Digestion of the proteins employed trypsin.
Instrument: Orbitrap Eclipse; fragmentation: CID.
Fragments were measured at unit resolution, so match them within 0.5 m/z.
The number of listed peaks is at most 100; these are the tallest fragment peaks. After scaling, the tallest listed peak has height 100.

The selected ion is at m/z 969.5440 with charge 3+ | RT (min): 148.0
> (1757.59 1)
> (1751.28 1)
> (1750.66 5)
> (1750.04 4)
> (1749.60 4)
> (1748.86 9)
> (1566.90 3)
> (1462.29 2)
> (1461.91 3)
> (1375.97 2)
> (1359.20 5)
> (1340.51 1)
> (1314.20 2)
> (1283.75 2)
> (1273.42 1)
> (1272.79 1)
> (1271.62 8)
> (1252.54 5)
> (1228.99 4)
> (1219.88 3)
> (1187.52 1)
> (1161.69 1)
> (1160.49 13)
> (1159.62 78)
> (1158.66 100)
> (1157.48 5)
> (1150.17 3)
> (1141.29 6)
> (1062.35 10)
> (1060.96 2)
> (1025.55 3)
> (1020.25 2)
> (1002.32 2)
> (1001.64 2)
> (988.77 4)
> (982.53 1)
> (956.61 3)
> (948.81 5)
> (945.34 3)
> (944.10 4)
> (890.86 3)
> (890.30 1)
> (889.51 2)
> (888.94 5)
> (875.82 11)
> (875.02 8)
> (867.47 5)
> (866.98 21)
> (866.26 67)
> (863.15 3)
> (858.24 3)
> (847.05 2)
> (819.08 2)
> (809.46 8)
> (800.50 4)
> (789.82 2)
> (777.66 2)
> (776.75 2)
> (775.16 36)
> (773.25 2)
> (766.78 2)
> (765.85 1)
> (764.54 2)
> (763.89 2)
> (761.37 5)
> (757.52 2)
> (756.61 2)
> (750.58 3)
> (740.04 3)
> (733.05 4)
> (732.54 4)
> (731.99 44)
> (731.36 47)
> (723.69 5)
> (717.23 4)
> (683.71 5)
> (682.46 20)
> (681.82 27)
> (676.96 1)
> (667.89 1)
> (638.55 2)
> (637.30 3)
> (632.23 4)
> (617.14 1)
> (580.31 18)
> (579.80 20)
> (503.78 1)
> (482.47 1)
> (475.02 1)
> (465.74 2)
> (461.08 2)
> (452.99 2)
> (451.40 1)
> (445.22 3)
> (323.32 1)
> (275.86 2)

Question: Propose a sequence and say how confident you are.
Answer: (+304.21)-GEDAVIVC(+57.02)DVVSSLPPTIIWK(+304.21) (confident)

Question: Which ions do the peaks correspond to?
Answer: y7 (1158.66), y7 M+1 (1159.62), b14-H2O++ (866.26), b11++ (731.36), b12++ (775.16), b10++ (681.82), y7++ (579.80), b14 (1748.86), b14++ (875.02), b13-H2O++ (809.46), y8 (1271.62), y10++ (723.69), y3 (750.58), y2 (637.30), y11++ (773.25), y8 M+1 (1272.79)

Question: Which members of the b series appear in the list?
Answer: b10, b11, b12 and b14.

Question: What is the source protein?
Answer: Neural cell adhesion molecule 1 (Ncam1, P13595), residues 132 to 152.

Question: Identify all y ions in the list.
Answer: y2, y3, y7, y8, y10 and y11.